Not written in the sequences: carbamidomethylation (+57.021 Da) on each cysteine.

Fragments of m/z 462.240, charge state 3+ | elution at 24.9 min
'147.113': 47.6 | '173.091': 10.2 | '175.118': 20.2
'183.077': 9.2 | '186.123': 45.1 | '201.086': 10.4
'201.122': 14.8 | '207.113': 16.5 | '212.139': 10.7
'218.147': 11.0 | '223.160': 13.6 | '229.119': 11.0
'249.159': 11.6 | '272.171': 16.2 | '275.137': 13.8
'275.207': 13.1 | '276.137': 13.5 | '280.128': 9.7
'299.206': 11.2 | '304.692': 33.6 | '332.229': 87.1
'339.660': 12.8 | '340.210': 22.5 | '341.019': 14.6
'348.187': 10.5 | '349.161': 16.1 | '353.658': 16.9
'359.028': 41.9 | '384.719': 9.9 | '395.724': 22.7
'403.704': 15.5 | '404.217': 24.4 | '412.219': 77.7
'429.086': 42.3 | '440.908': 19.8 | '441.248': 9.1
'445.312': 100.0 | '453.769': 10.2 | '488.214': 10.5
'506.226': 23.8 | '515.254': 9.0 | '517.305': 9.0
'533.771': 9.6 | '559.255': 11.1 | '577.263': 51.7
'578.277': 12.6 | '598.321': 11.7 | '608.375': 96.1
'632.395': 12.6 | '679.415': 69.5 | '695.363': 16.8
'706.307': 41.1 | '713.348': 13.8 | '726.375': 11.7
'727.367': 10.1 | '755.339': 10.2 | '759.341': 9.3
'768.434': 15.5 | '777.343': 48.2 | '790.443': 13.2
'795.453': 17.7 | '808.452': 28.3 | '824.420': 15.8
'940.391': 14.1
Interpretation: M(ox)KETAEAYLGKK - very high
Chemical formula: C60H101N15O20S | Cleavages seen: 9 of 11 | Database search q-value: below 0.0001 | Neutral mass: 1383.698 Da
Fragment assignments: 147.11 [y1+] | 173.09 [internal-TA] | 183.08 [internal-AE-H2O] | 186.12 [internal-GK] | 201.09 [internal-AE] | 212.14 [b2-CH4SO+] | 223.16 [y4++] | 275.21 [y2+] | 276.14 [b2+] | 280.13 [b5-H2O++] | 299.21 [internal-LGK] | 304.69 [y5++] | 332.23 [y3+] | 340.21 [y6++] | 353.66 [b6++] | 395.72 [y7-H2O++] | 440.91 [parent-CH4SO+++] | 445.31 [y4+] | 488.21 [b4-H2O+] | 506.23 [b4+] | 559.26 [b5-H2O+] | 577.26 [b5+] | 608.38 [y5+] | 679.42 [y6+] | 706.31 [b6+] | 713.35 [b7-CH4SO+] | 777.34 [b7+] | 790.44 [y7-H2O+] | 808.45 [y7+]

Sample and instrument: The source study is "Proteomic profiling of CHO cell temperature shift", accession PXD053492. The sample is from Cricetulus griseus. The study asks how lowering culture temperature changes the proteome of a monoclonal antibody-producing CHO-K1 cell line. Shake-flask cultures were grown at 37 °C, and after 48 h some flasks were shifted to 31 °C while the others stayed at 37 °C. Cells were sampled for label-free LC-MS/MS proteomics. Conditions of this sample: strain: CHO-K1 (monoclonal antibody producing); material: cells; medium: SFM-II; treatment: 37 °C (no shift). The enzyme used for digestion was trypsin. Fragmentation was carried out by HCD, with Orbitrap Eclipse as the instrument.